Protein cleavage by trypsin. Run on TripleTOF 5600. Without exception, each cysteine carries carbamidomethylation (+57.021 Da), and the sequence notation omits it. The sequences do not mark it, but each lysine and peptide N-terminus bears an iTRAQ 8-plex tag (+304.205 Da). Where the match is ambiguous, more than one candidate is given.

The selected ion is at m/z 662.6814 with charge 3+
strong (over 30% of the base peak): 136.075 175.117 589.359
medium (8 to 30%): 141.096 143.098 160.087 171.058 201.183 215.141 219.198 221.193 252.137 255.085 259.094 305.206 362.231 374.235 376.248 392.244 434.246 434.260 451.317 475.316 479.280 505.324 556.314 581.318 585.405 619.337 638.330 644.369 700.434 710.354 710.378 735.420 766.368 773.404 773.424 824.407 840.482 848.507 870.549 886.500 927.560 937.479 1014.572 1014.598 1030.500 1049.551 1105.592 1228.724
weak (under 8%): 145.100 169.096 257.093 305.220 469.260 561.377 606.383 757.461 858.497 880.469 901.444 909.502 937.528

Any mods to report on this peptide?
No reportable modification.

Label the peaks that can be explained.
y(1) = 175.117, immonium Y = 136.075, b(4) = 824.407, y(7) = 886.500, b(1) = 434.260, y(6) = 773.424, y(8) = 1049.551, b(5) = 937.479, b(2) = 581.318, b(3) = 710.378, y(5) = 644.369

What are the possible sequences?
  EFENLYIENLELR (secure)

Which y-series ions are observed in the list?
y1, y5, y6, y7 and y8.

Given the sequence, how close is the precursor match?
The error is -9.5 ppm, given a calculated m/z of 662.6877.